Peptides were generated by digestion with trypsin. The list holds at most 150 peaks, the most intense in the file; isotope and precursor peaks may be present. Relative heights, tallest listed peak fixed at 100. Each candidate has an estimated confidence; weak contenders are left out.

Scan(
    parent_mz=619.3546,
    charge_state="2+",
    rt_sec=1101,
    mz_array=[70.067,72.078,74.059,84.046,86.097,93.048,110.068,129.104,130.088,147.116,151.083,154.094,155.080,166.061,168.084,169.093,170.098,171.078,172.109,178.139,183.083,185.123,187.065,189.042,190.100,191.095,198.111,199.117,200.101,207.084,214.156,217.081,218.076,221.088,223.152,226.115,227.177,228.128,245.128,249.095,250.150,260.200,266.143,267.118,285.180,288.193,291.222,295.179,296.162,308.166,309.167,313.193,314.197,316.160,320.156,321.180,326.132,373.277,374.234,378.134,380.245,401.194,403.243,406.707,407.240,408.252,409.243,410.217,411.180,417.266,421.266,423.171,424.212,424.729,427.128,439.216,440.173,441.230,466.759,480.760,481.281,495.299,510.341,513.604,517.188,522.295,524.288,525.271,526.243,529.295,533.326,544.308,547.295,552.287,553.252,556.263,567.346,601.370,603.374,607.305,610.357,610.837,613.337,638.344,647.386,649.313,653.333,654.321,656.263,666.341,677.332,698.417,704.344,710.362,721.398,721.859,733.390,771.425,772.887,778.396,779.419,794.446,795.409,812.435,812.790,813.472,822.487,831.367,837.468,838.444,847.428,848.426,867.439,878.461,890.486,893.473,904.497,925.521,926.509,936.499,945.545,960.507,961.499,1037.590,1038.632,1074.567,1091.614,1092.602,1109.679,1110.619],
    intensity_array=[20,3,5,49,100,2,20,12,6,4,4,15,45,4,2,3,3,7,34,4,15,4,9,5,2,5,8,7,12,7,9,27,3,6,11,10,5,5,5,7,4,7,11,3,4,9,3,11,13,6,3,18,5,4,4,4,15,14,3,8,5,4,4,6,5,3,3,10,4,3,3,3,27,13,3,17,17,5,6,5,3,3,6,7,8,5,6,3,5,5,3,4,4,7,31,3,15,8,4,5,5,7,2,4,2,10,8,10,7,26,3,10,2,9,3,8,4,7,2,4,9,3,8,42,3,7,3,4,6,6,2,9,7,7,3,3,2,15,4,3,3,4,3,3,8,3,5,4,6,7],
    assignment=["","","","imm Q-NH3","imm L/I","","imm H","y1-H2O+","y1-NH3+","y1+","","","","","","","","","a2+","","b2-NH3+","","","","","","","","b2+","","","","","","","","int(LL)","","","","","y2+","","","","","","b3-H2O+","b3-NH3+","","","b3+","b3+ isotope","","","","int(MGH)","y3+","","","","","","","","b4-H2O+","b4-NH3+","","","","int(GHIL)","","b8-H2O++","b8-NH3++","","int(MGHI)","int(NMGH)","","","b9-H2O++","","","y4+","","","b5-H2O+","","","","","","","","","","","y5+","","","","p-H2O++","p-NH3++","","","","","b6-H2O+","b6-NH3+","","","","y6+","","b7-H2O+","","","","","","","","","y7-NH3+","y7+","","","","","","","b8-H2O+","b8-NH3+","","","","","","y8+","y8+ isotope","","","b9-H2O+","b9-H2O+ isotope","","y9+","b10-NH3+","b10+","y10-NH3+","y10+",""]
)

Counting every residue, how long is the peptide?
The peptide is 11 residues long.

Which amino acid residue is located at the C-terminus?
That is lysine (K).

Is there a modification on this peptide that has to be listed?
Modifications to report: none.

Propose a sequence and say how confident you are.
* QALLNMGHILK (prob. 0.99)